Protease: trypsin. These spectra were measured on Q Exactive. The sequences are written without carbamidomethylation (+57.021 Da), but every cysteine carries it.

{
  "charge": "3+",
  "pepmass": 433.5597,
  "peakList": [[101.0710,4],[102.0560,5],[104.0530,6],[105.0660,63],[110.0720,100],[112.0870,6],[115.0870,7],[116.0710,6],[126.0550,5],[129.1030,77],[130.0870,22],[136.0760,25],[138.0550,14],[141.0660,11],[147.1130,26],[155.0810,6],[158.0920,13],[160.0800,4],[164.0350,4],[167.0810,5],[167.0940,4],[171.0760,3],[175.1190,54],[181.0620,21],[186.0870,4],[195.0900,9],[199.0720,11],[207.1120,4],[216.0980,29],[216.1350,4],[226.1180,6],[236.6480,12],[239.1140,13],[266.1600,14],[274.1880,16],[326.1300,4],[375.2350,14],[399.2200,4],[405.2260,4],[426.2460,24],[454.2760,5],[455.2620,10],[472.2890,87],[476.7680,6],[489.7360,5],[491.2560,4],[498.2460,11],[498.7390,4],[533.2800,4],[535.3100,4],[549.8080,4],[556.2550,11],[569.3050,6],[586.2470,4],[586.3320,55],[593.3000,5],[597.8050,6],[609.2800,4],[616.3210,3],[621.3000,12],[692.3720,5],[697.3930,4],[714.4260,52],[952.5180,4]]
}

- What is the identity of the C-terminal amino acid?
  Arginine (R).

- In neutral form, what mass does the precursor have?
  1297.657 Da, obtained as 3 × (m/z − 1.00728).

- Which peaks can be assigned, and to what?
  175.1190  y1 +R
375.2350  y3 +SL
472.2890  y4 +P
236.6480  y4(2+)
586.3320  y5 +N
714.4260  y6 +K
426.2460  y7(2+) +H
476.7680  y8(2+) +T
216.0980  b2 +SQ
158.0920  y1-NH3
454.2760  y4-H2O
455.2620  y4-NH3
569.3050  y5-NH3
697.3930  y6-NH3
533.2800  y9-H2O(2+)
597.8050  y10-NH3(2+)
199.0720  b2-NH3
239.1140  int. TH
266.1600  int. HK
498.2460  int. MTHK
101.0710  Q immonium
104.0530  M immonium
110.0720  H immonium
112.0870  R-NH3 immonium

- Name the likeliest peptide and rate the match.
    SQMTHKNPSLR | 99%

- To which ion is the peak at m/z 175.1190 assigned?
  m/z 175.1190 is y1: the last residue (R), charge 1+.

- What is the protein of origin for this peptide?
  Adenylyl cyclase-associated protein (NCU08008, Q7SAN3), residues 320 to 330.

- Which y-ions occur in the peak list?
  y1, y3, y4, y5, y6, y7 and y8.